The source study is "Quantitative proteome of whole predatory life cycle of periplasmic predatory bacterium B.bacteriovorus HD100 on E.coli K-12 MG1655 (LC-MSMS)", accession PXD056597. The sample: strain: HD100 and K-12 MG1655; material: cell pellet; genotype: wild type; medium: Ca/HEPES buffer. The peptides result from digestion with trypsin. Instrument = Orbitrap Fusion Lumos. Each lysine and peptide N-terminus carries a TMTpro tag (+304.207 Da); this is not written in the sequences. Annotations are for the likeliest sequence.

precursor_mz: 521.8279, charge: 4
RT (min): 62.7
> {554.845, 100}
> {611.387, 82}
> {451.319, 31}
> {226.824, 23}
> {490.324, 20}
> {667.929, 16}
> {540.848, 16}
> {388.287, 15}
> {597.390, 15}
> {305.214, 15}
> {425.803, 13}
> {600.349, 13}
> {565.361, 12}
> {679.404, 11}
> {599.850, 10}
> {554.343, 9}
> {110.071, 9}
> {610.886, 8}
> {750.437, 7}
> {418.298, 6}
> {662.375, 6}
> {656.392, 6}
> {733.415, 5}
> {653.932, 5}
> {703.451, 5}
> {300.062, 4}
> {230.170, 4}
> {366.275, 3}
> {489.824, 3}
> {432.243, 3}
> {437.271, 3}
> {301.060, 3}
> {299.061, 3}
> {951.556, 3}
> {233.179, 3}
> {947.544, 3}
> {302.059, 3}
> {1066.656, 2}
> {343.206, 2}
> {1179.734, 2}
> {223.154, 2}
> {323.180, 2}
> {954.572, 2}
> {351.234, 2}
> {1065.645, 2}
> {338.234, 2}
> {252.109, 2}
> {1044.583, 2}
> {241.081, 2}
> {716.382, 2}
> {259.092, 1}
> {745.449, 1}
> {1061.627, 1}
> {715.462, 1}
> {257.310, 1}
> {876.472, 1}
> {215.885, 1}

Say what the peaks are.
y1 +K 451.319 | y2 +N 565.361 | y3 +N 679.404 | y4 +A 750.437 | b1 +I 418.298 | b2(2+) +K 425.803 | b3(2+) +E 490.324 | b4(2+) +E 554.845 | b5(2+) +L 611.387 | b6(2+) +I 667.929 | b7(2+) +A 703.451 | y3-17 662.375 | y4-17 733.415 | int. EE-18 241.081 | int. EE 259.092 | cleaved tag 305.214

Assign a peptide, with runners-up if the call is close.
IKEELIANNK
Chance of being right: 99%

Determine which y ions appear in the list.
y1, y2, y3 and y4.